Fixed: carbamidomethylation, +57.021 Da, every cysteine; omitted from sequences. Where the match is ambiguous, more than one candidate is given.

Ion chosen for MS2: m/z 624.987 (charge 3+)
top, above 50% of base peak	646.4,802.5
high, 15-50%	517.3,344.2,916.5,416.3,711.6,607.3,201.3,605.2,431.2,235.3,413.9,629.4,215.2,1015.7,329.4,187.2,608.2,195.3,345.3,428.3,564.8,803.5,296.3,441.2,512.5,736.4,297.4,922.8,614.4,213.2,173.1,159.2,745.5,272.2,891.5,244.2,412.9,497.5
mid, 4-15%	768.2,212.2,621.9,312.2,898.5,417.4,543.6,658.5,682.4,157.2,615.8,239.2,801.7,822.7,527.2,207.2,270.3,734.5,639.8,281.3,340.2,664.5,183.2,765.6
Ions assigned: 329.4 y3, 416.3 y4, 517.3 y5, 646.4 y6, 745.5 y7, 802.5 y8, 916.5 y9, 1015.7 y10, 201.3 b2, 428.3 b4, 711.6 b7, 564.8 b11++, 614.4 b12++, 157.2 y1-H2O, 312.2 y3-NH3, 629.4 y6-NH3, 183.2 b2-H2O, 296.3 b3-H2O, 803.5 y8 isotope
Peptide call: LSLNSPVM(ox)VNGVETSPGR
How sure: 0.99
Modifications: oxidation on M8; Calculated mass: 1871.9411 Da; Bond coverage: 11 of 17; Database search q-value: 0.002; Source protein: DNA-directed RNA polymerase subunit beta' (rpoC, Q9RVW0); Protein's organism: Deinococcus radiodurans; Residues the ladder does not order: L1-S2, L3-N4, S5-V7, P16-R18

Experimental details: The sample derives from Deinococcus radiodurans R1 = ATCC 13939 = DSM 20539. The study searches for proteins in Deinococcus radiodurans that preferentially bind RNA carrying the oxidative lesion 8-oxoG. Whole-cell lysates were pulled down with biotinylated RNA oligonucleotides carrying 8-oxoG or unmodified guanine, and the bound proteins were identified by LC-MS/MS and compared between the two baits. Recorded for this sample: strain: R1 (ATCC 13939); material: whole-cell lysate; genotype: wild type; treatment: 8-oxoG-modified RNA bait; medium: TGY; time: harvested at OD600 0.8; extract: RNA affinity pull-down eluate. Digest: trypsin. Spectra were acquired by HCD fragmentation. Fragments were measured at unit resolution, so match them within 0.5 m/z.